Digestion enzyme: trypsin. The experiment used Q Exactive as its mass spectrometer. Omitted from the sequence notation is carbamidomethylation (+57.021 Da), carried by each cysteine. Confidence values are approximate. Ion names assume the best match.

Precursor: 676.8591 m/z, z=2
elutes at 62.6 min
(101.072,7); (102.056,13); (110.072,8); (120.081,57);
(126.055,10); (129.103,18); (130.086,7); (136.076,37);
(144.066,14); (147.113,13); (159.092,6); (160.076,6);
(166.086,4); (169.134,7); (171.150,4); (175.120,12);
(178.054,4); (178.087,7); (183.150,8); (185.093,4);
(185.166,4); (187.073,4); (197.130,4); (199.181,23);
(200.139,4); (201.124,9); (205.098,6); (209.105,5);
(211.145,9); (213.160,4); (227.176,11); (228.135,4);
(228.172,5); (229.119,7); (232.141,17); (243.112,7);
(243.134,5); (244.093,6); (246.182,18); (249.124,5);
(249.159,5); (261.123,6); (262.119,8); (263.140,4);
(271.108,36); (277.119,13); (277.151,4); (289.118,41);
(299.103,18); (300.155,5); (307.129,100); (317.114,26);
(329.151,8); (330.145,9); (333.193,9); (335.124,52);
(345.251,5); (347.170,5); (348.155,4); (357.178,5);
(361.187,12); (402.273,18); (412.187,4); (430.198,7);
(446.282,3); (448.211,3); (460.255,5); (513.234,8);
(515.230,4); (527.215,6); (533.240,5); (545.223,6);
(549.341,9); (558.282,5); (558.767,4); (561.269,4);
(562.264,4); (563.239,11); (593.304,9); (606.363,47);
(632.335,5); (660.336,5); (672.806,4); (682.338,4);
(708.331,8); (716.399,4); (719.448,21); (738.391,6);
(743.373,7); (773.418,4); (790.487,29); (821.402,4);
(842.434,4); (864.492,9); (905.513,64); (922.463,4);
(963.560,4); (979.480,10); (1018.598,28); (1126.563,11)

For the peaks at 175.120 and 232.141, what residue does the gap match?
A difference of 57.021 is observed; it matches glycine (G), residue mass 57.021.

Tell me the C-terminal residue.
R = arginine.

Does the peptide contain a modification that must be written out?
The answer is no.

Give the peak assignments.
| m/z | ion |
|---|---|
| 120.081 | F immonium |
| 175.120 | y1+ |
| 199.181 | a2+ |
| 227.176 | b2+ |
| 232.141 | y2+ |
| 329.151 | y3-H2O+ |
| 330.145 | y3-NH3+ |
| 347.170 | y3+ |
| 593.304 | y5+ |
| 708.331 | y6+ |
| 821.402 | y7+ |
| 922.463 | y8+ |
| 979.480 | y9+ |
| 1126.563 | y10+ |

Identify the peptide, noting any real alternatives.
{"LLFGTLDFVDGR": "probable, 90%"}

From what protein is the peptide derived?
Magnesium transporter protein 1 (FUG_LOCUS179155, A0A2H3H521, Gibberella zeae), residues 100 to 111.

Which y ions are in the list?
y1, y2, y3, y5, y6, y7, y8, y9 and y10.

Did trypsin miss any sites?
Missed cleavages: none.